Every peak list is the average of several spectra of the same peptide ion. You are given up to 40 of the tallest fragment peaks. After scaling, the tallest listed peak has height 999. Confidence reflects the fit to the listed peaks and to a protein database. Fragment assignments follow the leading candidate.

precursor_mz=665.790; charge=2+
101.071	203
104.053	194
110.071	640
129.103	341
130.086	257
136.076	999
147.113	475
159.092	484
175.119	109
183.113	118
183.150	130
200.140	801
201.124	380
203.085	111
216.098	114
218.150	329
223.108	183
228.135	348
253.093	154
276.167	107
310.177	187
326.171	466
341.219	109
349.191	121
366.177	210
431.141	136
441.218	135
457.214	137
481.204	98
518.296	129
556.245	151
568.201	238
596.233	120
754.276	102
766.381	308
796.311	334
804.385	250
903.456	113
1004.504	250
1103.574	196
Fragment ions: y1 at 147.113; y2 at 218.150; y3 at 349.191; b3 at 366.177; b4 at 481.204; b5 at 596.233; b7 at 796.311; y1-H2O at 129.103; y1-NH3 at 130.086; y2-H2O at 200.140; a2 at 201.124; DDAQ(+0.98) internal at 431.141; Imm-M at 104.053; Imm-H at 110.071; Imm-W at 159.092
Assignment: DLHDDAQ(+0.98)WMAK (65%); alternatively DLHDDAEWMAK (35%)

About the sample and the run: The sample was prepared from Escherichia coli. Fragmentation type: HCD.